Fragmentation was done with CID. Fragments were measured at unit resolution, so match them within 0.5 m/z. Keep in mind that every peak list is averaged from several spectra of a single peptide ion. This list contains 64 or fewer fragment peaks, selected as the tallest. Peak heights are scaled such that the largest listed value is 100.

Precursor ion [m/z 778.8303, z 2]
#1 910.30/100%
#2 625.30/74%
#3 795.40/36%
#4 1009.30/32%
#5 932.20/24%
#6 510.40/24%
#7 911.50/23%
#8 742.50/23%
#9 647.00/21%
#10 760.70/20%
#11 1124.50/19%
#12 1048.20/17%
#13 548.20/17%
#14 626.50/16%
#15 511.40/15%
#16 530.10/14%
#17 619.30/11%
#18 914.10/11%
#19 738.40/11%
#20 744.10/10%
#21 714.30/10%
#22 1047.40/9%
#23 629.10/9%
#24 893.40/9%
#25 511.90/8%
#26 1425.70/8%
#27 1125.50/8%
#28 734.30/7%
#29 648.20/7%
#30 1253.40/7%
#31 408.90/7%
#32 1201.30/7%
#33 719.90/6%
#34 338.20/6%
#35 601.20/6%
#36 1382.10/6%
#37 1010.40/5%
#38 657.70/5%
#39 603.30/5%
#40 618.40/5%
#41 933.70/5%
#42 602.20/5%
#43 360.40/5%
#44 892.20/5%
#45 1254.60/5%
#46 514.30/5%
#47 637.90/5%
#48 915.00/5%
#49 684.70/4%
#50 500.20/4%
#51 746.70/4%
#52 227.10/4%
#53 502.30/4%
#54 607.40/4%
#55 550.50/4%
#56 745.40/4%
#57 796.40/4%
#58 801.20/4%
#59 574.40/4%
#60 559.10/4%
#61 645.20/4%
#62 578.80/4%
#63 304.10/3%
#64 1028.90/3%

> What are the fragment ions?
  910.30 y8+
  625.30 y5+
  795.40 y7+
  1009.30 y9+
  510.40 y4+
  1124.50 y10+
  548.20 b5+
  530.10 b5-H2O+
  619.30 a6+
  738.40 y6+
  1047.40 b10+
  629.10 b6-H2O+
  893.40 y8-NH3+
  1425.70 y13+
  1125.50 y10+ iso1
  734.30 a7+
  338.20 y2+
  1010.40 y9+ iso1
  684.70 y12++
  796.40 y7+ iso1
  801.20 b8-H2O+
  304.10 b3+

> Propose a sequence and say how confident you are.
MGDEDVDGIDTAYR (0.99)

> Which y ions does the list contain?
y2, y4, y5, y6, y7, y8, y9, y10, y12 and y13.